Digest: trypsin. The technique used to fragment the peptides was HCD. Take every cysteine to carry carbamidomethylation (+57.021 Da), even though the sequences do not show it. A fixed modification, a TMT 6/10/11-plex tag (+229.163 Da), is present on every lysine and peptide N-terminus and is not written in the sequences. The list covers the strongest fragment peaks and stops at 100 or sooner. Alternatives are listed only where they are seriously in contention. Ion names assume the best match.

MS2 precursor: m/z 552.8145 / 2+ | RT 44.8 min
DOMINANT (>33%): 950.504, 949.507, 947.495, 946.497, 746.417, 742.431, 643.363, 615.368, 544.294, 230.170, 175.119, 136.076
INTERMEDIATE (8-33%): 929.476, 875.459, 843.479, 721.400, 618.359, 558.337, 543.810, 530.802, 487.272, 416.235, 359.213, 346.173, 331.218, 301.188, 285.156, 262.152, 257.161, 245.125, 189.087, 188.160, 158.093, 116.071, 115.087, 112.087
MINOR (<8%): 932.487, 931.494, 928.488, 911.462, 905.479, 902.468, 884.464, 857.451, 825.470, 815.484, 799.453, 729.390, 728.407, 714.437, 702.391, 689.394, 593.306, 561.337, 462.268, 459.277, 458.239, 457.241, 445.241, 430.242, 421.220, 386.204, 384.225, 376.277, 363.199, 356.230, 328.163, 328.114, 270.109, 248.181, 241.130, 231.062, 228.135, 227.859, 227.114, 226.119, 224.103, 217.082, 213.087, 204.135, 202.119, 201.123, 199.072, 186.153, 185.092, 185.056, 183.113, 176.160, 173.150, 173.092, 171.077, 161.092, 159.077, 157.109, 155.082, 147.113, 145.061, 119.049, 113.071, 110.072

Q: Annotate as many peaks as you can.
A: 175.12 is y1 +R; 262.15 is y2 +S; 363.20 is y3 +T; 462.27 is y4 +V; 561.34 is y5 +V; 618.36 is y6 +G; 689.39 is y7 +A; 746.42 is y8 +G; 359.21 is b1 +E; 416.24 is b2 +G; 487.27 is b3 +A; 544.29 is b4 +G; 643.36 is b5 +V; 742.43 is b6 +V; 843.48 is b7 +T; 157.11 is y1-H2O; 158.09 is y1-NH3; 245.13 is y2-NH3; 346.17 is y3-NH3; 445.24 is y4-NH3; 728.41 is y8-H2O; 729.39 is y8-NH3; 825.47 is b7-H2O; 331.22 is a1; 459.28 is a3; 615.37 is a5; 714.44 is a6; 815.48 is a7; 543.81 is parent-H2O++; 161.09 is int(TS-CO); 171.08 is int(TS-H2O); 183.11 is int(VT-H2O); 189.09 is int(TS); 201.12 is int(VT); 228.14 is int(AGV); 285.16 is int(GAGV); 112.09 is R-NH3 immonium; 230.17 is tag ion

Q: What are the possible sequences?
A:
* EGAGVVTSR, firm

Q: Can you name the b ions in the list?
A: b1, b2, b3, b4, b5, b6 and b7.